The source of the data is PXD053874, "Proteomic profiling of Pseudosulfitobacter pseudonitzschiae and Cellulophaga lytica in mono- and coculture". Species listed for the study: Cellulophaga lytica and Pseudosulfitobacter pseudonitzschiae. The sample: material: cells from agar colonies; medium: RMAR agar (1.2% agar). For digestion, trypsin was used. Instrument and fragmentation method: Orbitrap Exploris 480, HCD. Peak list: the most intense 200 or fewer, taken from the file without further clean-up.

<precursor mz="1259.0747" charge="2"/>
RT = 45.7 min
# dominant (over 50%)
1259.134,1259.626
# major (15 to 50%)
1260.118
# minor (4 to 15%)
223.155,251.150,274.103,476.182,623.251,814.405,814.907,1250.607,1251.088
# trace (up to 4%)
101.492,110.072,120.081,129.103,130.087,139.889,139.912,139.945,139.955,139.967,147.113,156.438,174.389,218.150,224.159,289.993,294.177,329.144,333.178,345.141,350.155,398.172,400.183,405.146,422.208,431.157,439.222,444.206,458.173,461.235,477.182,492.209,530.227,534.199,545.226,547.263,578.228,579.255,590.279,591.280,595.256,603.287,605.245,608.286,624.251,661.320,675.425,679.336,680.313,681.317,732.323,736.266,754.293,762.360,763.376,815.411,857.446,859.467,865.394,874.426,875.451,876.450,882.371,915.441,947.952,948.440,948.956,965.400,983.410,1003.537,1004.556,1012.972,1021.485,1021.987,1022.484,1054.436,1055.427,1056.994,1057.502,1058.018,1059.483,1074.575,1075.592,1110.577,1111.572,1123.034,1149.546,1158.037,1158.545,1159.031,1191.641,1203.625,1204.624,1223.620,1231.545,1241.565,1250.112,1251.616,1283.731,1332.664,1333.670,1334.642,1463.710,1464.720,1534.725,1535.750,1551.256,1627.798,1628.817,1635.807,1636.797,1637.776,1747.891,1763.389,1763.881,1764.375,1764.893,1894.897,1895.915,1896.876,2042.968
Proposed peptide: SDAMAFMQTAMEEAKLTAEQDAK
Estimated confidence: firm, 99%
Other candidates: n/a
Mods: none
Formula: C104H169N27O39S3
Precursor error: +4.6 ppm
Source protein: Ribonuclease Y (rny, F0RFB2)
Protein's organism: Cellulophaga lytica
Observed mass: 2516.135 Da
Order taken from the database: S1-D2
Annotated peaks:
120.081: Imm-F
129.103: y1-H2O
130.087: y1-NH3
147.113: y1
218.150: y2
274.103: b3
329.144: internal AEQ
333.178: y3
350.155: internal MAF
405.146: b4
444.206: y4-NH3
458.173: b5-H2O
461.235: y4
476.182: b5
477.182: b5 13C
590.279: y5
591.280: y5 13C
595.256: a6
605.245: b6-H2O
623.251: b6
624.251: b6 13C
661.320: y6
754.293: b7
762.360: y7
857.446: y8-H2O
875.451: y8
876.450: y8 13C
947.952: y17++
965.400: b9-H2O
983.410: b9
1003.537: y9
1012.972: y18-NH3++
1021.485: y18++
1021.987: y18++ 13C
1022.484: y18++ 13C2
1054.436: b10
1056.994: y19++
1057.502: y19++ 13C
1074.575: y10
1158.037: y21++
1158.545: y21++ 13C
1203.625: y11
1204.624: y11 13C
1332.664: y12
1333.670: y12 13C
1463.710: y13
1464.720: y13 13C
1635.807: y15
1636.797: y15 13C
1894.897: y17
1895.915: y17 13C